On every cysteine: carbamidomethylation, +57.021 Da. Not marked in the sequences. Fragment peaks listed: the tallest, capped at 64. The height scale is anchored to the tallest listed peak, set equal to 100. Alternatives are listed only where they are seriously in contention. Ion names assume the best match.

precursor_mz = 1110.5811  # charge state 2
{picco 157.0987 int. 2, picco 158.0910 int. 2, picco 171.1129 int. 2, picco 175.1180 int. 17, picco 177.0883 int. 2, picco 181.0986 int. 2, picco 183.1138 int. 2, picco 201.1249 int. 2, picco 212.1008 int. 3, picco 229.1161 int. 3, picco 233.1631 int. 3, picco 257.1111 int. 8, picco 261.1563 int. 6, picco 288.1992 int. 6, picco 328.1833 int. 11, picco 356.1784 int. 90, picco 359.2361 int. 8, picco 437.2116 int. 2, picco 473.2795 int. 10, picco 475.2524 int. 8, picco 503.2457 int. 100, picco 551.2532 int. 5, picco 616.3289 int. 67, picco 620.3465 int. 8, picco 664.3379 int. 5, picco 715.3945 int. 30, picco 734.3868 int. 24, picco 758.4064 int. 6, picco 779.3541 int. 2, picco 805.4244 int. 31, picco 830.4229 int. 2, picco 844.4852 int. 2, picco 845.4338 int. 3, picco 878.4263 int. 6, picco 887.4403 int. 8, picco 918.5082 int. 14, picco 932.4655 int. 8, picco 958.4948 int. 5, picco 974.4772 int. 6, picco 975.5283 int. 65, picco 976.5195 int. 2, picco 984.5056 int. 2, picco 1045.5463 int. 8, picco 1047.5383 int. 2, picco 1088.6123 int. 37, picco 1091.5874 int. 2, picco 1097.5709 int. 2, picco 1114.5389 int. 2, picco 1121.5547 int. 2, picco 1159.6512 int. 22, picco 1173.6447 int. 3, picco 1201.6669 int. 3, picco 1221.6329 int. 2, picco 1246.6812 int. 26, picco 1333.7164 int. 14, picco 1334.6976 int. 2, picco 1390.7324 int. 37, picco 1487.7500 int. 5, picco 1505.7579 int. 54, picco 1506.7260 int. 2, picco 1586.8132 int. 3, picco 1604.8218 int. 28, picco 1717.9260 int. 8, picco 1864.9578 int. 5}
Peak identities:
- y1-NH3, 158.0910
- internal LG, 171.1129
- y1, 175.1180
- a2, 229.1161
- internal FL-CO, 233.1631
- b2, 257.1111
- internal FL, 261.1563
- y2, 288.1992
- a3, 328.1833
- b3, 356.1784
- y3, 359.2361
- y4, 473.2795
- a4, 475.2524
- b4, 503.2457
- b5, 616.3289
- y5, 620.3465
- b6, 715.3945
- y6, 734.3868
- y7, 805.4244
- b7, 830.4229
- b8, 887.4403
- y8, 918.5082
- y9-NH3, 958.4948
- b9, 974.4772
- y9, 975.5283
- y10, 1088.6123
- b11-H2O, 1114.5389
- y11, 1159.6512
- y12, 1246.6812
- y13, 1333.7164
- y14, 1390.7324
- y15-H2O, 1487.7500
- y15, 1505.7579
- y16-H2O, 1586.8132
- y16, 1604.8218
Likeliest peptide: (fo)-DIVFLVDGSSALGLANFNAIR
ID confidence: very likely, 90%
Alternative assignments: none close
Modifications: formylation on the N-terminus
Theoretical neutral mass: 2219.1586 Da
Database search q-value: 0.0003
Source protein: Collagen alpha-3(VI) chain (COL6A3, P12111)
Protein's organism: Homo sapiens

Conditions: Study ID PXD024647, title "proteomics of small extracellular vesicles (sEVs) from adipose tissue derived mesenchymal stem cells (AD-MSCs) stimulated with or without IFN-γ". Sample source (organism): Homo sapiens. Passage 4 cells conditioned serum-free 48 h; supernatant cleared, 0.22 µm filtered, ultracentrifuged at 210,000 g and PBS-washed; DTT/iodoacetamide, trypsin digestion; nanoLC (L-column2 ODS, 50 cm) on Q Exactive Plus, Mascot and Scaffold spectral counting. Sample details: strain: adipose tissue-derived mesenchymal stem cells (passage 4); material: small extracellular vesicles from culture supernatant; treatment: interferon gamma pre-conditioning; medium: serum-free advanced DMEM with GlutaMAX; time: 48 h conditioning; extract: ultracentrifugation-enriched small extracellular vesicles, tryptic digest. Digest: trypsin.